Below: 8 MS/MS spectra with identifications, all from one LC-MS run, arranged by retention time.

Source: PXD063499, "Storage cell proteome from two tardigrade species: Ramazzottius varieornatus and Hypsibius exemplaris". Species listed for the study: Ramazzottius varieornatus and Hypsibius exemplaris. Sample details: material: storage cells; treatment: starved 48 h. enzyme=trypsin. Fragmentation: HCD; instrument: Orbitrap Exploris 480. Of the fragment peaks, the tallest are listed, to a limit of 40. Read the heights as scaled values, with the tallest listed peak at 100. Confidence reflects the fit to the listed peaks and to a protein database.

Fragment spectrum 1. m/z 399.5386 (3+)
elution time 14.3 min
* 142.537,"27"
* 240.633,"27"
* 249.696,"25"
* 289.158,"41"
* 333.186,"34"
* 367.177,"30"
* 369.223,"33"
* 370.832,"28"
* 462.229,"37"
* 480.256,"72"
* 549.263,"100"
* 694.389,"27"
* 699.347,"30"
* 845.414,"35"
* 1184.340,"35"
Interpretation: LTHQPASESAR (confident, 99%)
What each peak is: b4++ 240.633, b5++ 289.158, y3 333.186, y4 462.229, b4 480.256, y5 549.263, y7-H2O 699.347, y8 845.414

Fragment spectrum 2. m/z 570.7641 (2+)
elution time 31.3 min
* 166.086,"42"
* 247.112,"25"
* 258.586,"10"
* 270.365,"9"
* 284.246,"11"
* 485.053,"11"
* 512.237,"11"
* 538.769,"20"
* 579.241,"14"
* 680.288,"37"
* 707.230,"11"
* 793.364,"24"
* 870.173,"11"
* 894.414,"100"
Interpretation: VM[Oxidation]TLTDDSSR (probable, 90%)
What each peak is: b2 247.112, precursor-CH4SO++ 538.769, y5 579.241, y6 680.288, y7 793.364, y8 894.414

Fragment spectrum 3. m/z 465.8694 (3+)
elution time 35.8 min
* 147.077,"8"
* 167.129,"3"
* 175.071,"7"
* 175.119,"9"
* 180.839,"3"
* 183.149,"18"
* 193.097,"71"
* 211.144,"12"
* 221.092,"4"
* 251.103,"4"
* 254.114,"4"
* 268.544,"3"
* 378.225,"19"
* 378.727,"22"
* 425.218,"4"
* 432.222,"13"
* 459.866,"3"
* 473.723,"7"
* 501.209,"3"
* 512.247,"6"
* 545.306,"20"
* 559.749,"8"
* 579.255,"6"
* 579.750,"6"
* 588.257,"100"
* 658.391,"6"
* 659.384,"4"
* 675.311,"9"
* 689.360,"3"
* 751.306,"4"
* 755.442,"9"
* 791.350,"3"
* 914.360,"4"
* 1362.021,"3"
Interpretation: GYGGDRDYSYSR (confident, 99%)
What each peak is: y1 175.119, a2 193.097, b2 221.092, internal YS 251.103, y3 425.218, precursor-H2O+++ 459.866, y7++ 473.723, y4 512.247, y9++ 559.749, y10-H2O++ 579.255, y10-NH3++ 579.750, y10++ 588.257, y5 675.311

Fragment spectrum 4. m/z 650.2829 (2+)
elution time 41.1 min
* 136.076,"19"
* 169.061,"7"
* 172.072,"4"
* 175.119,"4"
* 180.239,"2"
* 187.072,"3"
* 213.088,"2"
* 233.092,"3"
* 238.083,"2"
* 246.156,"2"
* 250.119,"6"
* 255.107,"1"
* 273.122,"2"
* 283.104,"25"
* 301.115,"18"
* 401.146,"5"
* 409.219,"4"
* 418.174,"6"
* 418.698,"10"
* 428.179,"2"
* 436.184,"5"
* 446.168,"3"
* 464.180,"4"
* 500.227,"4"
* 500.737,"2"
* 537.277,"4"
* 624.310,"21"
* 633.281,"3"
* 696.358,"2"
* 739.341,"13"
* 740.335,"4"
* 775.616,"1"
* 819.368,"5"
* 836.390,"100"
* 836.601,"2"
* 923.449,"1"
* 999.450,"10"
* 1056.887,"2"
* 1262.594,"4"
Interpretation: EGNYPDSQYAR (confident, 99%)
What each peak is: imm Y 136.076, b2-H2O 169.061, internal GN 172.072, y1 175.119, b2 187.072, internal PD 213.088, y2 246.156, a3 273.122, b3-H2O 283.104, b3 301.115, y3 409.219, y7++ 418.698, internal PDSQ 428.179, a4 436.184, b4-H2O 446.168, b4 464.180, y8++ 500.227, y4 537.277, y5 624.310, y6 739.341, y7-NH3 819.368, y7 836.390, y8 999.450

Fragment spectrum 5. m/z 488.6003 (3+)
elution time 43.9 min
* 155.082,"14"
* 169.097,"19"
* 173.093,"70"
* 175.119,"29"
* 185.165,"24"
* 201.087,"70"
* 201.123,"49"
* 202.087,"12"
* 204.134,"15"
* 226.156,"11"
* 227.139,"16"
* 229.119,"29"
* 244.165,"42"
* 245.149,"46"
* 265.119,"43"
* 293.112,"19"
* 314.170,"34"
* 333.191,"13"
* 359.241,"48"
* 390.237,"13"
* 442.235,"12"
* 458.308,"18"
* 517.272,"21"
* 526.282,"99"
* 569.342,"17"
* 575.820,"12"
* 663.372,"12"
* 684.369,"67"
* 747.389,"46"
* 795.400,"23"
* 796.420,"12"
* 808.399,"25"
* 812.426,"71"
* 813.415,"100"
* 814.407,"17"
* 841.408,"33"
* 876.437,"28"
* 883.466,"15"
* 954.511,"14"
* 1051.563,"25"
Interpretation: AELVPASSHSQLPK (confident, 99%)
What each peak is: a2 173.093, b2 201.087, y2-H2O 226.156, y2-NH3 227.139, y2 244.165, b3 314.170, y8++ 442.235, y10-H2O++ 517.272, y10++ 526.282, y11++ 575.820, y7 796.420, y8 883.466, y9 954.511, y10 1051.563

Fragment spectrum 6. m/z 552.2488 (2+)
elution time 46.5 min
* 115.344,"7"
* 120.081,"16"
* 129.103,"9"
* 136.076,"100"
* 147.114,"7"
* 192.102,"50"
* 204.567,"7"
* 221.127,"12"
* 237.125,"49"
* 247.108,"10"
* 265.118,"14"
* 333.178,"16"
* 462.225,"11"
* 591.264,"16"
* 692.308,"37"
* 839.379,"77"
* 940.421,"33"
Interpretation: YTFTEEGEK (confident, 99%)
What each peak is: imm F 120.081, y1-H2O 129.103, imm Y 136.076, y1 147.114, a2 237.125, b2-H2O 247.108, b2 265.118, y3 333.178, y4 462.225, y5 591.264, y6 692.308, y7 839.379, y8 940.421

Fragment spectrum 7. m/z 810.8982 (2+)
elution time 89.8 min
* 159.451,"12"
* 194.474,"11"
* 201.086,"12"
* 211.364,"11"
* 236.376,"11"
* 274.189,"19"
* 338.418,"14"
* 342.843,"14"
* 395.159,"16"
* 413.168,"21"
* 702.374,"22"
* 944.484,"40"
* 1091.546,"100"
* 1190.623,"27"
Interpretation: EAETVFNQLDAEVR (probable, 90%)
What each peak is: b2 201.086, y2 274.189, b4-H2O 413.168, y6 702.374, y8 944.484, y9 1091.546, y10 1190.623

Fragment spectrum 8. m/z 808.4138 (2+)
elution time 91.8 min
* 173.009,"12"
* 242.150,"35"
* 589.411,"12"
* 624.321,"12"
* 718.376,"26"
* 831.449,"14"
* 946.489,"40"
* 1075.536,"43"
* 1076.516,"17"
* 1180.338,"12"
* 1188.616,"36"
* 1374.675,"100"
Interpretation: LQGELEDLSIDVER (probable, 90%)
What each peak is: b2 242.150, y6 718.376, y7 831.449, y8 946.489, y9 1075.536, y10 1188.616, y12 1374.675